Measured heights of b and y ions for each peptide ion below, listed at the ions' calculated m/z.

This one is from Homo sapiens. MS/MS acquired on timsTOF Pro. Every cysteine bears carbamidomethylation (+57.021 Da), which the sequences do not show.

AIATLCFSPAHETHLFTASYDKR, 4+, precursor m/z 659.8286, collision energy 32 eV
256.166=576 <b3> / 303.214=657 <y2> / 357.213=603 <b4> / 420.714=900 <y7²⁺> / 550.790=270 <y9²⁺> / 581.304=594 <y4>
668.336=333 <y5> / 734.365=621 <y12²⁺> / 739.373=216 <y6> / 777.396=342 <b7> / 802.894=999 <y13²⁺> / 838.413=612 <y14²⁺>
840.421=477 <y7> / 886.939=729 <y15²⁺> / 930.455=576 <y16²⁺> / 987.489=315 <y8> / 1003.990=702 <y17²⁺> / 1084.005=261 <y18²⁺>
1100.573=207 <y9> / 1467.723=108 <y12>

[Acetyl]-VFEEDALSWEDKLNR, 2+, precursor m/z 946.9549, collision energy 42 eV
289.155=562 <b2> / 289.162=812 <y2> / 402.246=479 <y3> / 418.197=697 <b3> / 530.341=104 <y4> / 547.240=552 <b4>
645.368=458 <y5> / 662.267=562 <b5> / 733.304=999 <b6> / 774.410=375 <y6> / 846.388=531 <b7> / 933.420=614 <b8>
960.490=645 <y7> / 1047.522=822 <y8> / 1160.606=104 <y9> / 1231.643=312 <y10> / 1346.670=614 <y11> / 1475.713=572 <y12>
1604.755=270 <y13>

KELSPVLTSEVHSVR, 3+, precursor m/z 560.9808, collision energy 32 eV
258.145=376 <b2> / 274.187=202 <y2> / 299.177=68 <y5²⁺> / 361.219=247 <y3> / 371.229=199 <b3> / 407.214=356 <y7²⁺>
434.761=169 <b8²⁺> / 457.738=313 <y8²⁺> / 458.261=467 <b4> / 498.278=421 <y4> / 514.280=197 <y9²⁺> / 555.314=149 <b5>
563.814=146 <y10²⁺> / 592.332=159 <b11²⁺> / 597.347=353 <y5> / 612.341=194 <y11²⁺> / 654.382=361 <b6> / 655.857=230 <y12²⁺>
704.378=166 <b13²⁺> / 712.399=146 <y13²⁺> / 726.389=240 <y6> / 767.466=267 <b7> / 813.421=999 <y7> / 868.514=91 <b8>
914.469=674 <y8> / 955.546=126 <b9> / 1027.553=146 <y9> / 1084.589=114 <b10> / 1126.621=114 <y10> / 1223.674=61 <y11>

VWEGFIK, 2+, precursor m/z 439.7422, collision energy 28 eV
260.197=489 <y2> / 286.155=571 <b2> / 407.265=510 <y3> / 464.287=102 <y4> / 472.219=428 <b4> / 593.329=999 <y5>
779.409=204 <y6>

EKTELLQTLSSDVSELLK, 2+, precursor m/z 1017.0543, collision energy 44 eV
260.197=999 <y2> / 488.235=999 <b4> / 589.356=298 <y5> / 688.424=313 <y6> / 714.403=745 <b6> / 943.509=835 <b8>
1230.658=388 <b11>

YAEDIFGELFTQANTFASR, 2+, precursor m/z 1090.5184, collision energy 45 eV
235.108=764 <b2> / 262.151=775 <y2> / 333.188=734 <y3> / 364.150=652 <b3> / 479.177=979 <b4> / 480.257=673 <y4>
581.304=999 <y5> / 592.261=938 <b5> / 695.347=734 <y6> / 739.330=387 <b6> / 766.384=357 <y7> / 796.351=449 <b7>
894.443=122 <y8> / 925.394=999 <b8> / 995.490=866 <y9> / 1038.478=510 <b9> / 1142.559=387 <y10> / 1185.546=235 <b10>
1255.643=255 <y11> / 1286.594=560 <b11> / 1384.686=245 <y12> / 1414.652=449 <b12> / 1441.707=459 <y13> / 1588.775=122 <y14>

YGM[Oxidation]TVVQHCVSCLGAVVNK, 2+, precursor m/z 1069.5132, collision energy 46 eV
360.224=594 <y3> / 459.293=362 <y4> / 568.244=680 <b5> / 587.351=753 <y6> / 667.312=420 <b6> / 860.466=739 <y8>
932.429=159 <b8> / 947.498=999 <y9> / 1191.529=767 <b10> / 1471.714=608 <y13>

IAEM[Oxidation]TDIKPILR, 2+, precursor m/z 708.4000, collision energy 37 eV
461.206=682 <b4> / 498.340=966 <y4> / 677.281=166 <b6> / 739.519=583 <y6> / 854.546=866 <y7> / 955.594=999 <y8>

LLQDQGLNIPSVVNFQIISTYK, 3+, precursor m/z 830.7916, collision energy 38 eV
310.176=266 <y2> / 355.234=323 <b3> / 411.224=323 <y3> / 470.261=292 <b4> / 498.256=763 <y4> / 500.279=353 <y8²⁺>
557.301=230 <y9²⁺> / 598.320=359 <b5> / 606.835=323 <y10²⁺> / 611.340=451 <y5> / 655.341=287 <b6> / 724.424=497 <y6>
748.411=999 <y13²⁺> / 768.425=51 <b7> / 804.953=256 <y14²⁺> / 852.483=697 <y7> / 882.468=143 <b8> / 995.552=640 <b9>
999.551=830 <y8> / 1011.057=236 <y18²⁺> / 1113.594=389 <y9> / 1132.600=312 <y20²⁺> / 1179.637=149 <b11> / 1212.662=184 <y10>
1311.731=184 <y11> / 1398.763=307 <y12> / 1495.816=108 <y13>